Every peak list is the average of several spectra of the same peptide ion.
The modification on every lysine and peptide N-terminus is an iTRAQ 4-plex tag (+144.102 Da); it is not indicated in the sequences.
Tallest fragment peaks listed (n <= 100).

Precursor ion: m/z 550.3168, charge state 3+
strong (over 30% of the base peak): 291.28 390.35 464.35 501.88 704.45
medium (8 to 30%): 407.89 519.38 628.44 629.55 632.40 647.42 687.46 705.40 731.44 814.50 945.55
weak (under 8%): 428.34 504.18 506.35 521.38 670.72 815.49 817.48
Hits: {"DVSSVVTIGQEVK": "confident, 99%"}
PTMs: only the fixed ones
Formula: C66[13C]6H125N17[15N]2O24
Monoisotopic mass: 1647.9287 Da
Intensity explained: 92%
Protein: Polyprotein of EF-Ts, chloroplastic (PETs, Q9SZD6)
Residues whose order the peaks leave open: D1-V5
Fragment annotation: 291.28 is y1, 390.35 is y2, 519.38 is y3, 647.42 is y4, 704.45 is y5, 817.48 is y6, 632.40 is b5, 731.44 is b6, 945.55 is b8, 501.88 is b9++, 687.46 is y5-NH3, 428.34 is b3-H2O, 814.50 is b7-H2O, 407.89 is b7-H2O++, 464.35 is b8-H2O++, 705.40 is y5 isotope, 815.49 is b7-H2O isotope

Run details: Derived from Arabidopsis thaliana. Ions fragmented via CID. Fragment m/z values are accurate only to about 0.5.